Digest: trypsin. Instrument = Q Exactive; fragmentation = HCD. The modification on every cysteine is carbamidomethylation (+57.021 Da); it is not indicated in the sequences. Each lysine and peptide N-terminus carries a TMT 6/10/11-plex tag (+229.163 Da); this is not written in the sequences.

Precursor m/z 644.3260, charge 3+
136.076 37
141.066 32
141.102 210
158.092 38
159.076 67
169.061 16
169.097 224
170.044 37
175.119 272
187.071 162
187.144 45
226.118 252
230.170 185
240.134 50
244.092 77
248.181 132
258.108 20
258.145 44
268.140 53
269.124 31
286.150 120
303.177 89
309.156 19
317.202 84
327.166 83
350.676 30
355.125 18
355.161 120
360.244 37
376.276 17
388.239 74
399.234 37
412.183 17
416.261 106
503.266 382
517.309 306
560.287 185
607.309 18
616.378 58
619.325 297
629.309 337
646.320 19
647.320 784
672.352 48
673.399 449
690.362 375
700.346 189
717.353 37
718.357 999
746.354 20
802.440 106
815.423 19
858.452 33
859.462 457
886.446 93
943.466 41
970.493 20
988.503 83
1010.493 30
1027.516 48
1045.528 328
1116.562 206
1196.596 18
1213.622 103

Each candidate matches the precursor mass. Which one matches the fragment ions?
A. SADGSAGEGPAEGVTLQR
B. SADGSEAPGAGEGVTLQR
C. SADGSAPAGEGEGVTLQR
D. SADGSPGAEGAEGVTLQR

The answer is C.

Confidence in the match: near certain
Fragment ions:
718.36: b6
647.32: b5
859.46: y8
673.40: y6
503.27: b3
690.36: a6
629.31: b5-H2O
1045.53: y10
517.31: y4
619.33: a5
175.12: y1
226.12: internal PAG
169.10: internal AP
141.10: internal AP-CO
1116.56: y11
700.35: b6-H2O
560.29: b4
230.17: whole tag
187.07: internal AD
355.16: internal PAGE
286.15: y2-NH3
416.26: y3
802.44: y7
1213.62: y12
886.45: b8
303.18: y2
317.20: b1
327.17: internal SAPA
988.50: y9
244.09: internal ADG
388.24: b2
159.08: internal SA
616.38: y5
240.13: internal APA
1027.52: y10-H2O
258.15: internal GVT
943.47: b9
158.09: y1-NH3
399.23: y3-NH3
360.24: a2
858.45: a8
141.07: internal SA-H2O
258.11: internal AGE
970.49: y9-H2O
1196.60: y12-NH3
607.31: y12++
412.18: internal PAGEG